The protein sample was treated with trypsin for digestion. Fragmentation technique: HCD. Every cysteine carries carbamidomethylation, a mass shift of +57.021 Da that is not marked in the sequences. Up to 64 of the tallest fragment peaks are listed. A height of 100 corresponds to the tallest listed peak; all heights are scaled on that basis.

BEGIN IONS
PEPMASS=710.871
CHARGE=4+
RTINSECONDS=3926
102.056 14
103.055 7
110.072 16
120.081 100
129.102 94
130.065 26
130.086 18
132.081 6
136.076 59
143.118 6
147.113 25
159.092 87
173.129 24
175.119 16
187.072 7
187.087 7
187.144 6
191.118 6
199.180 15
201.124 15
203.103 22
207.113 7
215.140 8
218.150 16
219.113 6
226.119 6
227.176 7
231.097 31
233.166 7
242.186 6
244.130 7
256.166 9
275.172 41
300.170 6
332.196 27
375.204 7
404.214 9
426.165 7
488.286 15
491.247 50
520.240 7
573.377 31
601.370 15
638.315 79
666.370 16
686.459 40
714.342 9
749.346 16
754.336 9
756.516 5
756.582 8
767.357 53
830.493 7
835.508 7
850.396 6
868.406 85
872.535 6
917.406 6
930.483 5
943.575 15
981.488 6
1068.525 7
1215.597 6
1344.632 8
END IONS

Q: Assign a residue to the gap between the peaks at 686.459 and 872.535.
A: The difference is 186.076, which corresponds to tryptophan (W), residue mass 186.079.

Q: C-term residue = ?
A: K = lysine.

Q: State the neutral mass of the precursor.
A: It comes to 2839.455 Da, via (m/z − 1.00728) × 4.

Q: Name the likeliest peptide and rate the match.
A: IKAFLIWAYFDKEFSITEFSEGAK, probability 0.99

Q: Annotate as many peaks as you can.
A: {"imm. E": 102.056, "imm. F": 120.081, "y1-H2O": 129.102, "y1-NH3": 130.086, "imm. Y": 136.076, "y1": 147.113, "imm. W": 159.092, "int(EG)": 187.072, "int(IT-CO)": 187.144, "int(AF-CO)": 191.118, "int(LI-CO)": 199.180, "y2-NH3": 201.124, "int(TE-CO)": 203.103, "int(IT)": 215.140, "y2": 218.150, "int(AF)": 219.113, "int(LI)": 227.176, "int(TE)": 231.097, "b2": 242.186, "int(DK)": 244.130, "y3": 275.172, "int(IW)": 300.170, "int(AFL)": 332.196, "y4": 404.214, "int(YFD)": 426.165, "y5": 491.247, "int(FDKE)": 520.240, "b5": 573.377, "y6": 638.315, "b6": 686.459, "y7-H2O": 749.346, "y7": 767.357, "y8-H2O": 850.396, "y8": 868.406, "b7": 872.535, "b15^2": 930.483, "b8": 943.575, "y9": 981.488, "y10": 1068.525, "y11": 1215.597, "y12": 1344.632}

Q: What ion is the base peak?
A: m/z 120.081 represents imm. F, namely the immonium ion of phenylalanine.

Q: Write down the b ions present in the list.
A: b2, b5, b6, b7, b8 and b15.

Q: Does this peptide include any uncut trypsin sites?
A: 2 skipped, after K2 and K12.